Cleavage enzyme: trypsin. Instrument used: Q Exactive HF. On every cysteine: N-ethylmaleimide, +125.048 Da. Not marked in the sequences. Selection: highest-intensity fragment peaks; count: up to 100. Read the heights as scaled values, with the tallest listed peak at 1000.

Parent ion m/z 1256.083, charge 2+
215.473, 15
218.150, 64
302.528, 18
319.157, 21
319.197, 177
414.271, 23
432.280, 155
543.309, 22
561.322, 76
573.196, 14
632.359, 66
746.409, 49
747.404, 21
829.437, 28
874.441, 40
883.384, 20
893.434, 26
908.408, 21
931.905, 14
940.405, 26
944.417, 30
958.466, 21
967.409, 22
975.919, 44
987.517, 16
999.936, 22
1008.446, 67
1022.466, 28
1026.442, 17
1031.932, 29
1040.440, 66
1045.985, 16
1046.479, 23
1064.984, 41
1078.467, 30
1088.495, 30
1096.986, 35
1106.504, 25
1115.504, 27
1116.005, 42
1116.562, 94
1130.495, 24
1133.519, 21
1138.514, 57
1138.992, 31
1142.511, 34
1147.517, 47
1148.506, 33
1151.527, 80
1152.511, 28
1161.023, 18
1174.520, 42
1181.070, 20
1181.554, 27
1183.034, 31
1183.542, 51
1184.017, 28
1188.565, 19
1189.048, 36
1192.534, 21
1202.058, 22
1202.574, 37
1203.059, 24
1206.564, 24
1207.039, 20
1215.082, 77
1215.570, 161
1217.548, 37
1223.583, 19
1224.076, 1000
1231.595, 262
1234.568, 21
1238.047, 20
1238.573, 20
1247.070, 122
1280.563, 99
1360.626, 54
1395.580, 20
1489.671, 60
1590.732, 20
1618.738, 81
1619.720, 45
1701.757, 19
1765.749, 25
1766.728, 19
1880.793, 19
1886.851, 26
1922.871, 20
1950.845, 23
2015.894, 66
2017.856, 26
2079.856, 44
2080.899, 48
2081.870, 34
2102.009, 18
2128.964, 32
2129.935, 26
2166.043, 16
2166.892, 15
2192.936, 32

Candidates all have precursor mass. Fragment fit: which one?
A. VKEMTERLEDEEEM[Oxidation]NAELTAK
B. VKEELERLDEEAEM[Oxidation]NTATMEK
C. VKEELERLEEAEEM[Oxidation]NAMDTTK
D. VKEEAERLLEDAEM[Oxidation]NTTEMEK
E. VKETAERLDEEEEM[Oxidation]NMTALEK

The answer is VKEMTERLEDEEEM[Oxidation]NAELTAK, option A. Matched ions (b and y): 32 for A, 3 for B, 3 for C, 3 for D and 7 for E.

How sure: 99%
Explained peaks:
1224.08	precursor-CH4SO++
1231.60	b10
319.20	y3
432.28	y4
1247.07	precursor-H2O++
1280.56	y11
1116.56	b9
1618.74	b13
1151.53	y10
561.32	y5
1040.44	b17++
632.36	y6
218.15	y2
1489.67	b12
1138.51	b19-H2O++
1360.63	b11
1183.54	b20++ M+1
746.41	y7
1147.52	b19++
1619.72	y14-H2O
975.92	b16++
2079.86	b17
1174.52	b20-NH3++
874.44	b7
1096.99	b18++
1142.51	y19++
2192.94	b18
2128.96	b18-CH4SO
1183.03	b20++
1138.99	b19-NH3++
1088.50	b18-NH3++
1031.93	b17-NH3++
829.44	y8-CH4SO
1022.47	y9
893.43	y8
940.41	b15++
1765.75	b14
1206.56	y20++
414.27	y4-H2O
1950.85	b16
967.41	b16-NH3++
543.31	y5-H2O
1133.52	y10-H2O
1395.58	y12
1922.87	y16
883.38	b14++
1590.73	a13
1701.76	b14-CH4SO
987.52	b8
931.91	b15-NH3++